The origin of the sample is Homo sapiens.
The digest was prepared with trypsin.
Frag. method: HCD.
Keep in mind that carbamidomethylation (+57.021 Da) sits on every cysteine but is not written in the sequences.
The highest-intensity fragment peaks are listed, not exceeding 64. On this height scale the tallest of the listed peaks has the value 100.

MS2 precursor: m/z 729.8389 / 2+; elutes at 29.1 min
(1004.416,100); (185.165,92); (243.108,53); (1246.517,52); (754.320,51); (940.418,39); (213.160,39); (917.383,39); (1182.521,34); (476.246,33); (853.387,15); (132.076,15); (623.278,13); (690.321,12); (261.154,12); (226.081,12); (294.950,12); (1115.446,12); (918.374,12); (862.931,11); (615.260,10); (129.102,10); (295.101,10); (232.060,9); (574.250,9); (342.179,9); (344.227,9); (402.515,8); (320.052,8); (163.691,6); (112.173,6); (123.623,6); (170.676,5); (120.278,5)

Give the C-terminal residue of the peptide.
Lysine, symbol K.

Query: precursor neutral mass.
The expression (m/z − 1.00728) × 2 evaluates to 1457.663 Da.

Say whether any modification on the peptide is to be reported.
Affirmative: oxidation on M8.

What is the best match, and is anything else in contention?
  LVNQSYMM(+15.99)SQNK (very strong, 98%)

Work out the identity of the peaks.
{"y2+ +NK": 261.154, "y4+ +SQ": 476.246, "y5+ +M(+15.99)": 623.278, "y6+ +M": 754.320, "y7+ +Y": 917.383, "y8+ +S": 1004.416, "y10+ +NQ": 1246.517, "b2+ +LV": 213.160, "y1-H2O+": 129.102, "y6-CH4SO+": 690.321, "y7-CH4SO+": 853.387, "y8-CH4SO+": 940.418, "y9-NH3+": 1115.446, "y10-CH4SO+": 1182.521, "a2+": 185.165, "int. NQ": 243.108, "int. VNQ": 342.179}

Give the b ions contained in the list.
b2.

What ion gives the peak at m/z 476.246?
That peak, m/z 476.246, is y4+: the last 4 residues (SQNK), charge 1+.

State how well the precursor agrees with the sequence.
The error is -0.7 ppm relative to the theoretical m/z of 729.8394.

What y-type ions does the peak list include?
y2, y4, y5, y6, y7, y8 and y10.